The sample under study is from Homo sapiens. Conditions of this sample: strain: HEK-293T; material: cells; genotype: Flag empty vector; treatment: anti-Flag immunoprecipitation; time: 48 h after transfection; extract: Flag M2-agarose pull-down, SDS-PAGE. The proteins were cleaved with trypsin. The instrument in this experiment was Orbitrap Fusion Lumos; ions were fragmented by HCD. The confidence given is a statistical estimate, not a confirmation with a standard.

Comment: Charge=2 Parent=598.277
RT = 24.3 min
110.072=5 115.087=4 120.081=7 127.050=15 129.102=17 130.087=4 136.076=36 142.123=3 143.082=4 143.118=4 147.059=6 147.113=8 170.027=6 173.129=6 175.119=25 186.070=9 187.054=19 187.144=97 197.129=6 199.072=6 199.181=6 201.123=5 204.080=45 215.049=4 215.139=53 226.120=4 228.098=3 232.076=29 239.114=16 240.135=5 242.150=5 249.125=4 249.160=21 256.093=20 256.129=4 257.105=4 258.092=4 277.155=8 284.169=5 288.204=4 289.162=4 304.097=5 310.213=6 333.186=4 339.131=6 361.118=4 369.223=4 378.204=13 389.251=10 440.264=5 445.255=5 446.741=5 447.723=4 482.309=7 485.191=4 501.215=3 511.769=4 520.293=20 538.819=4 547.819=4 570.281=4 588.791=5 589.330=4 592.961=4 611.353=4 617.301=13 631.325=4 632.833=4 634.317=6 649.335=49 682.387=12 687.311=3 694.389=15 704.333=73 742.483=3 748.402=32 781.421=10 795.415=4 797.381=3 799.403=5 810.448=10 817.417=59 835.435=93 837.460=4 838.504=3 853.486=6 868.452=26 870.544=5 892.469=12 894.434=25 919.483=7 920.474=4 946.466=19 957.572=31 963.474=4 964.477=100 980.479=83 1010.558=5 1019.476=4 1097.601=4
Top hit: GC[Propionamide]ESVEMTLR (confidence 0.75) or anything else (confidence 0.25)
Precursor neutral mass: 1194.539 Da
Assignments:
175.119	y1
204.080	a2
232.076	b2
288.204	y2
361.118	b3
389.251	y3
520.293	y4
631.325	y5-H2O
649.335	y5
748.402	y6
817.417	y7-H2O
835.435	y7
946.466	y8-H2O
964.477	y8